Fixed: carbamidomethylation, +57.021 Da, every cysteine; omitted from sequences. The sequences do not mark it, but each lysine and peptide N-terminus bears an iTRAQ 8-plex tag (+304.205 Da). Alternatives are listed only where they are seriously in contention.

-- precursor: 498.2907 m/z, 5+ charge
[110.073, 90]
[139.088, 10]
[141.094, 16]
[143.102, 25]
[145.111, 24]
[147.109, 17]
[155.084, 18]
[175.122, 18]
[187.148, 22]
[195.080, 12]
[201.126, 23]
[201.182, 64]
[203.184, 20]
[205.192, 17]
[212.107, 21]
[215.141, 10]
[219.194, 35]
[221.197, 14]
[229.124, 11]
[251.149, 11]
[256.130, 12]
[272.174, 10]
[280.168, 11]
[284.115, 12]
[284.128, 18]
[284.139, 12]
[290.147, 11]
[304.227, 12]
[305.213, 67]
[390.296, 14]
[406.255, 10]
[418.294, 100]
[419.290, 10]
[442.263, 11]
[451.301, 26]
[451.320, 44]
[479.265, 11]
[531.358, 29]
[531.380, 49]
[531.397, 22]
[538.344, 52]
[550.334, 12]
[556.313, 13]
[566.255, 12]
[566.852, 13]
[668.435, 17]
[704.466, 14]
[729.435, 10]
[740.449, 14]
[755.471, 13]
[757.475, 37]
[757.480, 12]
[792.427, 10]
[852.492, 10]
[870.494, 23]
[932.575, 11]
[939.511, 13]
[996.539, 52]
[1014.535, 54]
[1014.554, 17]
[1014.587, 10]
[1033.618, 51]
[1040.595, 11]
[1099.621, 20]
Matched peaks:
y1 451.320
y3 704.466
y5 932.575
y6 1033.618
y7^2 566.852
b1 418.294
b2 531.380
b3 668.435
b4 755.471
b5 870.494
b6^2 479.265
b7 1014.554
b5-H2O 852.492
b6-H2O 939.511
b7-H2O 996.539
a1 390.296
imm(H) 110.073
cleaved tag 305.213
Shortlist:
  LLHSDSGIVEVTLDRPK (0.99)
Elemental formula: C96[13C]14H187N29[15N]2O33; Theoretical neutral mass: 2486.4318 Da; Precursor error: -5.9 ppm; Explained intensity: 41%; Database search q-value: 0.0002; Protein: Methylglutaconyl-CoA hydratase (Ahy_Scaffold1g107081, A0A444WUL5); Taxon: Arachis hypogaea; Stretches of unproven order: I8-E10, L13-D14, R15-P16

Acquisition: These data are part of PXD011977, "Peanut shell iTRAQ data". Organism: Arachis hypogaea. Recorded for this sample: run type: fraction series; material: shell; extract: high-pH reversed-phase peptide fraction; itraq channels: mixed treatment conditions. The proteins were cleaved with trypsin. Acquisition was done on TripleTOF 5600.